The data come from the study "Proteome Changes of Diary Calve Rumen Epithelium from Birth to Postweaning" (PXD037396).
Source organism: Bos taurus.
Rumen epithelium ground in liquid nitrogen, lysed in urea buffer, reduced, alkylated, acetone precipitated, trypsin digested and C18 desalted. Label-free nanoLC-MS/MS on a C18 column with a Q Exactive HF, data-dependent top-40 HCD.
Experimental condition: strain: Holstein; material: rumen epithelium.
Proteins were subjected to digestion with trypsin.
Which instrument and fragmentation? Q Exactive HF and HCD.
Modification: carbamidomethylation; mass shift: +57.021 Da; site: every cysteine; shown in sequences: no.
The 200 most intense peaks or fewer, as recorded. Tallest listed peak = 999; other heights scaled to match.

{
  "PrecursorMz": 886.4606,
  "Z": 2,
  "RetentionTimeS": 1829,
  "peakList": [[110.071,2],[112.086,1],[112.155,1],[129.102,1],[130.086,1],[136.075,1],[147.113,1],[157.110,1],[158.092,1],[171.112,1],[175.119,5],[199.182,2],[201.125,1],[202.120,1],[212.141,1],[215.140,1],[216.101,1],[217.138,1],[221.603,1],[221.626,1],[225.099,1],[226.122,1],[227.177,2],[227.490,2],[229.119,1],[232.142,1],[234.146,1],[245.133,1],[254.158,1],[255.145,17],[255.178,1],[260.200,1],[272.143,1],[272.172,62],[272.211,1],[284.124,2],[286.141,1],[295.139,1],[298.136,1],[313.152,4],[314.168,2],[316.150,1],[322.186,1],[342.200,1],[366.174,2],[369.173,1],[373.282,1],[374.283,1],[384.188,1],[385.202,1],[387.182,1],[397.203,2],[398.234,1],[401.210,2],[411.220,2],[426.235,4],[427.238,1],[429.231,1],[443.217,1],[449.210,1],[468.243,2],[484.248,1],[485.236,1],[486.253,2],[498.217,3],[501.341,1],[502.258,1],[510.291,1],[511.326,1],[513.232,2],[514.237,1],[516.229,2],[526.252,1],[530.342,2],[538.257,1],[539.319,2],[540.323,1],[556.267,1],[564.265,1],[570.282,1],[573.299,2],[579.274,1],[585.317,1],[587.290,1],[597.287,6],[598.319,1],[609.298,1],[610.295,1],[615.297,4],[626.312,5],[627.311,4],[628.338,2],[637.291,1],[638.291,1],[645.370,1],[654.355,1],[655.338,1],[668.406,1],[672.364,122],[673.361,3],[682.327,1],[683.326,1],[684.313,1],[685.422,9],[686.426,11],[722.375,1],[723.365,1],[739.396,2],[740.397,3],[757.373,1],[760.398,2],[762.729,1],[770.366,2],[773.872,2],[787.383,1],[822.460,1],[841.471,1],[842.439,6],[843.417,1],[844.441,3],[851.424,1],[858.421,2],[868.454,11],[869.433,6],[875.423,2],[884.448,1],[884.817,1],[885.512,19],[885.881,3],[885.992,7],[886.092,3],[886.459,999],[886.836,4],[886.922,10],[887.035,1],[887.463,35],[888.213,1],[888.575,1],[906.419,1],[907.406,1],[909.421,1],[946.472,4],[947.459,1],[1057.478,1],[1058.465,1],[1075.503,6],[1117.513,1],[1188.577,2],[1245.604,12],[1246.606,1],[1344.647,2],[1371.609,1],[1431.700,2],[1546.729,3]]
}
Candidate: ILNSVGIEADDDRLNK
How sure: 90%
Alternatives: -
PTMs: none
Theoretical neutral mass: 1770.9112 Da
Error: -2.6 ppm
Matched intensity: 68%
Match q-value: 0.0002
Protein: Large ribosomal subunit protein P2 (A1XEE1)
Location: 26-41
Protein's organism: Bos taurus
Neutral mass: 1770.907 Da
Fragment matches: imm. R-NH3 (112.09) | y1-H2O (129.10) | y1-NH3 (130.09) | y1 (147.11) | a2 (199.18) | b2 (227.18) | b4-NH3 (411.22) | b5-NH3 (510.29) | y4 (530.34) | y9++ (538.26) | y5-NH3 (628.34) | y5 (645.37) | y6 (760.40) | y7 (875.42) | prec++ (886.46) | y8 (946.47) | y9-H2O (1057.48) | y9-NH3 (1058.47) | y9 (1075.50) | y10 (1188.58) | y11 (1245.60) | y11 M+1 (1246.61) | y13 (1431.70)